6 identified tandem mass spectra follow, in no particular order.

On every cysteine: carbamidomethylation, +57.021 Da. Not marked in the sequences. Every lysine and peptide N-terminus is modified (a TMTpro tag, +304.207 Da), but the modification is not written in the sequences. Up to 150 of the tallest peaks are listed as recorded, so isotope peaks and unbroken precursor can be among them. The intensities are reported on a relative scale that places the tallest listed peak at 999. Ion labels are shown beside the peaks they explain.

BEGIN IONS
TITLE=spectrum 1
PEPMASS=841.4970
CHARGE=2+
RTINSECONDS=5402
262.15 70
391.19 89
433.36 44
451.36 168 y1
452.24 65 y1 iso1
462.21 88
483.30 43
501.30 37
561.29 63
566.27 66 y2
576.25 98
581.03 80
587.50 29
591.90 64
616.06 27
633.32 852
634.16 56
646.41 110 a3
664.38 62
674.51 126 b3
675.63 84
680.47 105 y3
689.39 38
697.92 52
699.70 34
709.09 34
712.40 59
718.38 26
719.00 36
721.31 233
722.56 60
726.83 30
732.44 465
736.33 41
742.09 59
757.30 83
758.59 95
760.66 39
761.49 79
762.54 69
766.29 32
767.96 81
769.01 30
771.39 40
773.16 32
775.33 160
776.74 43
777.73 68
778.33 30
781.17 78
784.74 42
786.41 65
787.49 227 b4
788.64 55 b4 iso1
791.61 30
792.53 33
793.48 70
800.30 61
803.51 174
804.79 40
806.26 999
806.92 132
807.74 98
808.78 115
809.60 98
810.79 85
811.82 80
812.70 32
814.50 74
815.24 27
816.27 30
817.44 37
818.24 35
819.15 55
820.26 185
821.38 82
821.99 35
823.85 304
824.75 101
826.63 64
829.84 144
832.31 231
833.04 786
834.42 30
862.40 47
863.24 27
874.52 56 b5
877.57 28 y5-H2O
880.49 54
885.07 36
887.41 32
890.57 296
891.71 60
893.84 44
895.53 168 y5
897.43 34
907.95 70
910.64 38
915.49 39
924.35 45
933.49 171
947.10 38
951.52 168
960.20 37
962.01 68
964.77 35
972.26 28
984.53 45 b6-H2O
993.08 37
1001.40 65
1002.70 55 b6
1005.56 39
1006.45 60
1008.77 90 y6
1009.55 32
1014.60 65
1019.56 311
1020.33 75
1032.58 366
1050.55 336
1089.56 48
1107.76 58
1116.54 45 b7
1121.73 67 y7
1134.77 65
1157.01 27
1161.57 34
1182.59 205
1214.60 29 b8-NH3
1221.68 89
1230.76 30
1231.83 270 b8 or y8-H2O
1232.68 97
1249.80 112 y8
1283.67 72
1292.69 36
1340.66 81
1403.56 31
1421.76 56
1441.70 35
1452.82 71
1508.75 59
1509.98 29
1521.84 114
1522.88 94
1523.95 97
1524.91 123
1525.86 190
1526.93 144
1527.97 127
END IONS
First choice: QQLLSQNDK
Confidence: 99%
Alternatives: none close
Modified residues: only the fixed ones
Chemical formula: C60[13C]14H126N16[15N]4O23
Theoretical neutral mass: 1680.9656 Da
Intensity explained: 13%
Bond coverage: 8 of 8
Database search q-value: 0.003

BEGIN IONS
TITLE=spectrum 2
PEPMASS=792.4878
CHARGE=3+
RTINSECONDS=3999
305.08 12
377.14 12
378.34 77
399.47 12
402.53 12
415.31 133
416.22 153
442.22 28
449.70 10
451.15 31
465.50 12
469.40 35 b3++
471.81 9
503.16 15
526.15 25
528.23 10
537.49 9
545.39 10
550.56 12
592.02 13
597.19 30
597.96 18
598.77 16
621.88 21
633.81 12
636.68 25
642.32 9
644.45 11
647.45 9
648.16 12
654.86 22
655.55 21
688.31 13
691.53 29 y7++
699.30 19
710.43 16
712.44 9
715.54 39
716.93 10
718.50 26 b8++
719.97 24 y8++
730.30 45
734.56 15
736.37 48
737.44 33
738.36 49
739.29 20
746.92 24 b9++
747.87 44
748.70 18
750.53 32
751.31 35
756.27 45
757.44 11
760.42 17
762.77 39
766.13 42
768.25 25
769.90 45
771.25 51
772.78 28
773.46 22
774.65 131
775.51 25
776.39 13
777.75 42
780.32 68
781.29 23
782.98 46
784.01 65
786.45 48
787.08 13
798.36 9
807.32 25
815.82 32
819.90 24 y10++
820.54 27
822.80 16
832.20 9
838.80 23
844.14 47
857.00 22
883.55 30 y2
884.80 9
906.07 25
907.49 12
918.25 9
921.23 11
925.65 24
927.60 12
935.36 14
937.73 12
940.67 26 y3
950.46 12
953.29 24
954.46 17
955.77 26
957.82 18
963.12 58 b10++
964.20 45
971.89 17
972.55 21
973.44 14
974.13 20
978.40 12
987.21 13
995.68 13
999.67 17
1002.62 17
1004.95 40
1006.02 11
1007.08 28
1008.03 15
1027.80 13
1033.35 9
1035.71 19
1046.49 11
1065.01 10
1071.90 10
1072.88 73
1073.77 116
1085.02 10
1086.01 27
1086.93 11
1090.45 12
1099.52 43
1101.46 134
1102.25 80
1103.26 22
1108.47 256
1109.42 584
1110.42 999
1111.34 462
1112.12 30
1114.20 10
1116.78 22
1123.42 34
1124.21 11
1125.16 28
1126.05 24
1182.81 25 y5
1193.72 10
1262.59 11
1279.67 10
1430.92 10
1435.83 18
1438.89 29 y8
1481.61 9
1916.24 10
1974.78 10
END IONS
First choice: KAEGAQNQGKK
Confidence: 90%
Alternatives: none close
Modified residues: only the fixed ones
Chemical formula: C79[13C]28H183N21[15N]8O29
Theoretical neutral mass: 2374.4439 Da
Intensity explained: 5%
Bond coverage: 7 of 10
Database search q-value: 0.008

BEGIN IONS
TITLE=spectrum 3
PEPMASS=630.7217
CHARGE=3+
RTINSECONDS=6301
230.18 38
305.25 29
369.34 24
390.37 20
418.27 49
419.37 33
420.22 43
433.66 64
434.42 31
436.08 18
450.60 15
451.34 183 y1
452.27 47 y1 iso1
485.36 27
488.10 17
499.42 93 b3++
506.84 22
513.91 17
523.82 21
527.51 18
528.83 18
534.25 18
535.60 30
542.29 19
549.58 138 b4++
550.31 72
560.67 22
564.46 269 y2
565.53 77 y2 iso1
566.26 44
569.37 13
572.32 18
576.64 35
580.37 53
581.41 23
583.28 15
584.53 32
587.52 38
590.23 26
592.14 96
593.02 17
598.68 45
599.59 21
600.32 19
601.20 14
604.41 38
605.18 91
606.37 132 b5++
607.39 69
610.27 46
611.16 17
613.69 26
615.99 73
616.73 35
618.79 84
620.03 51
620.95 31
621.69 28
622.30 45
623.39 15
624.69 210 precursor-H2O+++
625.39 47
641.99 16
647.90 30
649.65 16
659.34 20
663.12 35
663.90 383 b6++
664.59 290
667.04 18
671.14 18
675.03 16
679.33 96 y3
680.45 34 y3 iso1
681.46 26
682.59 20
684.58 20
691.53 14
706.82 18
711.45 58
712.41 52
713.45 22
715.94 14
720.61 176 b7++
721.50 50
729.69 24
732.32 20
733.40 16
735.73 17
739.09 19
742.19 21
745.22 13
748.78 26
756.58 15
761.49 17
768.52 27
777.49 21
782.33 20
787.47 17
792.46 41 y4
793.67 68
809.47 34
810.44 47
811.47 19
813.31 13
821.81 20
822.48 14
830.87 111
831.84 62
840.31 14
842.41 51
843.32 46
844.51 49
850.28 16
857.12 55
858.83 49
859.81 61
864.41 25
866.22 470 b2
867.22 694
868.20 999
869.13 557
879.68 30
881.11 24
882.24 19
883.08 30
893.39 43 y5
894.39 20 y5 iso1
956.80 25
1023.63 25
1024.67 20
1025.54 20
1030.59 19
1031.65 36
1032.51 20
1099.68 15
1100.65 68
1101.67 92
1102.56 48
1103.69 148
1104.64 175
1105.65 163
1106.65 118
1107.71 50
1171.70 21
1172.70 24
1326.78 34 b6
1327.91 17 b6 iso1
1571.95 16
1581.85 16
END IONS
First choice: KEMTLDLK
Confidence: 99%
Alternatives: none close
Modified residues: only the fixed ones
Chemical formula: C66[13C]21H151N13[15N]6O23S
Theoretical neutral mass: 1889.1478 Da
Intensity explained: 26%
Bond coverage: 6 of 7
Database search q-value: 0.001

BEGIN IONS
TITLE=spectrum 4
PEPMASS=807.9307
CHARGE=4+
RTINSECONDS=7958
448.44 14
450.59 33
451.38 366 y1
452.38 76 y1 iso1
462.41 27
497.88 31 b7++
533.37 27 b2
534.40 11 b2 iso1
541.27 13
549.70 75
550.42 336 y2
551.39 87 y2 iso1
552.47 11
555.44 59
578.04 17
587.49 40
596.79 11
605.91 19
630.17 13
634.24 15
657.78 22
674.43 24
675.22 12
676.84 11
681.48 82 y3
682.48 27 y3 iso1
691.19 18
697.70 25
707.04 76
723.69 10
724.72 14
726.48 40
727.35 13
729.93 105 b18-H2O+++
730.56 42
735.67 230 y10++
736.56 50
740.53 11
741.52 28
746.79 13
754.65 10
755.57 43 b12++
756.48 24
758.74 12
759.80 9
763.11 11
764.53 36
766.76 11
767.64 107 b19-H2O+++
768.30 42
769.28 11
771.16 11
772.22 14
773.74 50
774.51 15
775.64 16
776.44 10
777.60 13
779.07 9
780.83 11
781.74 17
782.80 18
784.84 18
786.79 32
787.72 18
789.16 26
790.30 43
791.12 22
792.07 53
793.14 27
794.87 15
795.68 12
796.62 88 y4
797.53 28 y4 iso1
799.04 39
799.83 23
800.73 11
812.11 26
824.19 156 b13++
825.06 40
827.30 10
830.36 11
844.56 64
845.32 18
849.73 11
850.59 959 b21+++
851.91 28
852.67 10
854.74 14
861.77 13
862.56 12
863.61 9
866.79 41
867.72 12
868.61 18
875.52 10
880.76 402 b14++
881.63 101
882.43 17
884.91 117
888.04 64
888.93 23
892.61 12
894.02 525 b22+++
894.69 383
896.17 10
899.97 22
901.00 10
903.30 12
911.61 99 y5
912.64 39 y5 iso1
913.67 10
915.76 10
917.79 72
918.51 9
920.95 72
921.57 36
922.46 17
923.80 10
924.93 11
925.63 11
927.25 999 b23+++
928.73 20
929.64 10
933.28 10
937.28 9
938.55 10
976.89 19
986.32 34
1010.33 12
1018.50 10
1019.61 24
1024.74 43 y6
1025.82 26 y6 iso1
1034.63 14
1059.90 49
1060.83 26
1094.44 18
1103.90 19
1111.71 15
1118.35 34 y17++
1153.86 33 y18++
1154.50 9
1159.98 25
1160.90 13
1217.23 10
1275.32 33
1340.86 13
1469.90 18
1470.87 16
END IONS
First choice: VEPVGHADTGLEHIPNFSLDDMVK
Confidence: 99%
Alternatives: none close
Modified residues: only the fixed ones
Chemical formula: C131[13C]14H228N32[15N]4O44S
Theoretical neutral mass: 3227.6782 Da
Intensity explained: 60%
Bond coverage: 12 of 23
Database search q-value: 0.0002

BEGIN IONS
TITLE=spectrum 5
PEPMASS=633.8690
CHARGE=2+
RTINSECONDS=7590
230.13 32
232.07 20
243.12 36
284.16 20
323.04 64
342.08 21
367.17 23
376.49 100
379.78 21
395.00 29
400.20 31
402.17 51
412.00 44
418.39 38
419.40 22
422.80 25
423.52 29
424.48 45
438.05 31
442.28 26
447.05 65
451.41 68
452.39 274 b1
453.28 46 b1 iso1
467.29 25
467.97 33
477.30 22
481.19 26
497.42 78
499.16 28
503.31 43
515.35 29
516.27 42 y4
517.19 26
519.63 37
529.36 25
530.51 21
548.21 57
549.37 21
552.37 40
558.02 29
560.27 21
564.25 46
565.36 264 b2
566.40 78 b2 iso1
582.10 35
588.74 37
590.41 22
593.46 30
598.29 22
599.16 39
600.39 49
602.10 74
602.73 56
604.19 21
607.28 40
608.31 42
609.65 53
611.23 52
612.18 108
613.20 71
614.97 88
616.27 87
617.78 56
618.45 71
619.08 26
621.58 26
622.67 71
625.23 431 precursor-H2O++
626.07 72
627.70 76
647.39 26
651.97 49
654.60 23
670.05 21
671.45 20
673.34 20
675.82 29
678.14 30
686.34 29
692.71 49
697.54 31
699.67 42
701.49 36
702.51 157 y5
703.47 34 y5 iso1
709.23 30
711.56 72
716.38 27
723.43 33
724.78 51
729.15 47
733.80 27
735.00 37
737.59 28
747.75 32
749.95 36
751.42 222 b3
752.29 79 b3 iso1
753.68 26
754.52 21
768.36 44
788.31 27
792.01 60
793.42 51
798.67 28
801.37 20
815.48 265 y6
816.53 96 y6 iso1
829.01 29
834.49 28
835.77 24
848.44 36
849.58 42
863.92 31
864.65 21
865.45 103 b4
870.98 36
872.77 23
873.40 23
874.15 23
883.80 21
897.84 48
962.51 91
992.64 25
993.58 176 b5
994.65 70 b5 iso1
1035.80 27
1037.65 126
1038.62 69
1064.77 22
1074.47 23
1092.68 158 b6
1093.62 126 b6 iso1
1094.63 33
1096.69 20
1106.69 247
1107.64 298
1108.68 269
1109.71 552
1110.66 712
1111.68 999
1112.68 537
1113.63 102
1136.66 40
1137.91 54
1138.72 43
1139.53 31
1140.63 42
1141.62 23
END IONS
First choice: FLWNQVR
Confidence: 98%
Alternatives: none close
Modified residues: only the fixed ones
Chemical formula: C54[13C]7H92N14[15N]2O13
Theoretical neutral mass: 1265.7205 Da
Intensity explained: 23%
Bond coverage: 6 of 6
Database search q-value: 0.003

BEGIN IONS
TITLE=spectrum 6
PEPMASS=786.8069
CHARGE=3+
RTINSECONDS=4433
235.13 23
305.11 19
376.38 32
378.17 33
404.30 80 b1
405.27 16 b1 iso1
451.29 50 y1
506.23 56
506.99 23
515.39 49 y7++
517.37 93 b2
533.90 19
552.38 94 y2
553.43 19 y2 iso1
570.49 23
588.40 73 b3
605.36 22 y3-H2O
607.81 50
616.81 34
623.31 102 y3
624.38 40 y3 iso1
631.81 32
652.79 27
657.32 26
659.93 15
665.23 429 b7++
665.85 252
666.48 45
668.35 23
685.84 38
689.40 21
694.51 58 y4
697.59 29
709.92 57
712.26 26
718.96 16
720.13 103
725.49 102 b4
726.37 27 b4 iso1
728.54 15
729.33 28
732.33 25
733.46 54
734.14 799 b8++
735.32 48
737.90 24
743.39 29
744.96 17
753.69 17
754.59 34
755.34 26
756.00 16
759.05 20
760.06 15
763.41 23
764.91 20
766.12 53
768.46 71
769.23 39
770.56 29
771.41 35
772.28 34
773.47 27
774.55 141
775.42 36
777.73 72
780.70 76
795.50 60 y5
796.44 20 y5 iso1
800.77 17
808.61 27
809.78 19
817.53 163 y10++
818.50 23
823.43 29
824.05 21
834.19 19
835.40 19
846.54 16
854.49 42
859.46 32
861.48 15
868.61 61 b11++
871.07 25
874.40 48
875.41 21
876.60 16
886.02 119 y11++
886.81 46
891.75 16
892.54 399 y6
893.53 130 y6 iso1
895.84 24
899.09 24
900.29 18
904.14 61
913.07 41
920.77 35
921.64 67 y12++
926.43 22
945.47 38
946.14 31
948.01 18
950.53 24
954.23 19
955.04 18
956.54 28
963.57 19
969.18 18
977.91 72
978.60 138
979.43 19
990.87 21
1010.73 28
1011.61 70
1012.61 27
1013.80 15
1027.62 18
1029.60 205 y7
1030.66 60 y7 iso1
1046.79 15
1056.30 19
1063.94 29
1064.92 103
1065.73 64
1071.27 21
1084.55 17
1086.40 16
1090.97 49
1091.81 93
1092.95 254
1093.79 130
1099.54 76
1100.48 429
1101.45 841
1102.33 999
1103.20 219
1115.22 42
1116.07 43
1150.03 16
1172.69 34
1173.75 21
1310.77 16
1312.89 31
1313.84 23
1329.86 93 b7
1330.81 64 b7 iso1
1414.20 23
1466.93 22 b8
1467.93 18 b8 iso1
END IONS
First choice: VIAHGKDHPTAATK
Confidence: 99%
Alternatives: none close
Modified residues: only the fixed ones
Chemical formula: C87[13C]21H179N23[15N]6O28
Theoretical neutral mass: 2357.4001 Da
Intensity explained: 34%
Bond coverage: 11 of 13
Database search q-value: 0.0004

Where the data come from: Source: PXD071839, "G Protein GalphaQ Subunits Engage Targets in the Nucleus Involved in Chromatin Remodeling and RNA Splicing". Organism: Homo sapiens. Recorded for this sample: strain: HEK293A; material: cells; extract: streptavidin pulldown of biotinylated proteins; multiplexed conditions: Galphaq(Q209L)-TurboID, Galphaq(wild type)-TurboID, TurboID-CaaX control. The proteins were cleaved with trypsin. MS2 spectra: CID, acquired on Orbitrap Fusion. Fragment tolerance: 0.5 m/z.